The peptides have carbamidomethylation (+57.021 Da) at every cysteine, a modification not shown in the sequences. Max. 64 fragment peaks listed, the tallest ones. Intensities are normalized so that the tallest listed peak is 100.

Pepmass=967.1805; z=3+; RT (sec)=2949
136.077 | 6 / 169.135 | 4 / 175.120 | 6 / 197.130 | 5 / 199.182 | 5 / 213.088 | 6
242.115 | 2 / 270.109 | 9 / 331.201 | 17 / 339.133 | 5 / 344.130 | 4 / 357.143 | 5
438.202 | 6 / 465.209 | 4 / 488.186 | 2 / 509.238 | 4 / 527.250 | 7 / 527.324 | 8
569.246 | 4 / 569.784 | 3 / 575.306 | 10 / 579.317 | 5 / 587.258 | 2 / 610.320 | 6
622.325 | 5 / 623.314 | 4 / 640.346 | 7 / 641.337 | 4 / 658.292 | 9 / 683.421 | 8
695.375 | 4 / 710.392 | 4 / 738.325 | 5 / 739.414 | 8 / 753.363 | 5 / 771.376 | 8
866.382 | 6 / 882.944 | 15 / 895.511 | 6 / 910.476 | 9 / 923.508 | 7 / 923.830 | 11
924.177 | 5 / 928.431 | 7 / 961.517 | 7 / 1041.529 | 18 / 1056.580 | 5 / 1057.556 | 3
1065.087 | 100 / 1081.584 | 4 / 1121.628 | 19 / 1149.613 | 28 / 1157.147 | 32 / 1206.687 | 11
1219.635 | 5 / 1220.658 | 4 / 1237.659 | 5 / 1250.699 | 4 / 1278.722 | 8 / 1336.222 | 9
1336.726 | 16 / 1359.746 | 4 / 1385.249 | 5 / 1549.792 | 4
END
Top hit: MPDGSVALPVLGETLPEQHLQELRNR
Probability: 0.90
PTMs: none
Calculated mass: 2898.5022 Da
Mass error: +6.0 ppm
Bond coverage: 9 of 25
Protein: tRNA wybutosine-synthesizing protein 2 homolog (TRMT12, Q53H54)
Species: Homo sapiens
Neutral mass: 2898.520 Da
Order not shown by the fragments: G4-S5, P9-L11, G12-N25
Fragment assignments: 1065.087 -> y18^2+ | 1157.147 -> y20^2+ | 1121.628 -> y19^2+ | 1336.726 -> y24^2+ 13C | 1206.687 -> y21^2+ | 910.476 -> y15^2+ | 1336.222 -> y24^2+ | 658.292 -> b7 | 270.109 -> int. PDG | 771.376 -> b8 | 527.250 -> int. PDGSVA | 923.508 -> y25^3+ | 213.088 -> int. PD | 175.120 -> y1 | 1056.580 -> y18-NH3^2+ | 753.363 -> b8-H2O | 357.143 -> int. PDGS | 1219.635 -> b23-NH3^2+ | 197.130 -> int. PV | 344.130 -> b3 | 169.135 -> int. PV-CO | 569.246 -> b6-H2O | 488.186 -> b5 | 587.258 -> b6

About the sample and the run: The biological source of the sample is Homo sapiens. Peptides were produced with trypsin as the protease. Fragmentation by HCD.